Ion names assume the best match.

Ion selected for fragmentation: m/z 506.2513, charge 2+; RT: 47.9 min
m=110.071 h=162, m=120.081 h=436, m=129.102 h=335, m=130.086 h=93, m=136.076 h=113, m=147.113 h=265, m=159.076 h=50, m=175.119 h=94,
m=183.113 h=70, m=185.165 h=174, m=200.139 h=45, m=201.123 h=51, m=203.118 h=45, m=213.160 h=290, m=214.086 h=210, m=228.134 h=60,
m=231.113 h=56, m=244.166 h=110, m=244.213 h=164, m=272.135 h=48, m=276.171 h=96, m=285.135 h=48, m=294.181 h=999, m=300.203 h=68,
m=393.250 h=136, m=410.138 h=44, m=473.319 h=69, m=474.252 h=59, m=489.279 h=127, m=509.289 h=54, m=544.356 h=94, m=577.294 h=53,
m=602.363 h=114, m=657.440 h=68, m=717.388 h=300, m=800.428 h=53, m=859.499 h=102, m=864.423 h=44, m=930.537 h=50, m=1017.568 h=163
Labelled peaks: [(120.081, "immonium F"), (175.119, "y1"), (231.113, "b2-64"), (272.135, "y2-17"), (410.138, "b3"), (474.252, "prec-64^2+"), (489.279, "y4"), (602.363, "y5"), (717.388, "y6"), (800.428, "y7-64"), (864.423, "y7")]
Ranking:
#1 FM[Oxidation]DLSINR: 99%
PTMs: oxidation on M2
Molecular formula: C43H70N12O14S
Calculated mass: 1010.4855 Da
Matched intensity: 25%
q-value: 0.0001
Protein: Leucine rich repeat / protein phosphatase 2C domain containing protein (EHI_167290, C4MAF8)
Taxon: Entamoeba histolytica
Order not fixed by the main ion series: S5-N7
Likely also present: LNSSVSASDIAGLRK (3+, m/z 506.62): y1 147.113, b2 228.134, y4 473.319, y5 544.356, y6 657.440, y8 859.499, y9 930.537, y10 1017.568

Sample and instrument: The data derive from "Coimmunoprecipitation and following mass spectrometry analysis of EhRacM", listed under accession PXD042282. The material is from Entamoeba histolytica HM-1:IMSS. The protein sample was treated with trypsin for digestion. Instrument = Orbitrap Fusion Lumos.